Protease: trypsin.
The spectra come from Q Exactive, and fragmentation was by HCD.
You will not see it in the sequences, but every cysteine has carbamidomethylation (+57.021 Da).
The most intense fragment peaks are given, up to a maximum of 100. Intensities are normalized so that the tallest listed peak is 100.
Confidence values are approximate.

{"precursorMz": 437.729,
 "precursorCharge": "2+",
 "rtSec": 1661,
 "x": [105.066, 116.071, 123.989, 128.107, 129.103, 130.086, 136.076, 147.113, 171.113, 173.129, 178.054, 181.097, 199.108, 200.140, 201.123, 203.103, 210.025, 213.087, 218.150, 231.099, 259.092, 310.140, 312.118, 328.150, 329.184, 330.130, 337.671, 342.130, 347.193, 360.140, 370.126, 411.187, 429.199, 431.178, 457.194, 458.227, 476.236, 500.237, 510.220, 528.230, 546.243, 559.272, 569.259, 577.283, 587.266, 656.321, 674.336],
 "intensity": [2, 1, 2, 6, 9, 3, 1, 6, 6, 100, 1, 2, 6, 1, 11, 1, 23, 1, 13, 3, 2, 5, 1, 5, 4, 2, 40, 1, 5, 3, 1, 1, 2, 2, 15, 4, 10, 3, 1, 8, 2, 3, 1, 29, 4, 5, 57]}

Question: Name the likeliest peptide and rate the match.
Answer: SIPTEEAK
Confidence in the match: 0.99

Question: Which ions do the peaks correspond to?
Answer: 147.113 -> y1; 218.150 -> y2; 347.193 -> y3; 476.236 -> y4; 577.283 -> y5; 674.336 -> y6; 337.671 -> y6++; 201.123 -> b2; 129.103 -> y1-H2O; 130.086 -> y1-NH3; 200.140 -> y2-H2O; 329.184 -> y3-H2O; 458.227 -> y4-H2O; 559.272 -> y5-H2O; 656.321 -> y6-H2O; 173.129 -> a2; 171.113 -> internal PT-CO; 181.097 -> internal PT-H2O; 199.108 -> internal PT; 203.103 -> internal TE-CO; 213.087 -> internal TE-H2O; 231.099 -> internal TE; 259.092 -> internal EE; 310.140 -> internal PTE-H2O; 312.118 -> internal EEA-H2O; 328.150 -> internal PTE; 330.130 -> internal EEA; 342.130 -> internal TEE-H2O; 360.140 -> internal TEE; 431.178 -> internal TEEA; 457.194 -> internal PTEE; 528.230 -> internal PTEEA

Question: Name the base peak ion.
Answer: The peak at m/z 173.129 is the ion a2, which here means the first 2 residues (SI), charge 1+, minus CO.

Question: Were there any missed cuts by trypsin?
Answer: None were missed.

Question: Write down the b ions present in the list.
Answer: b2.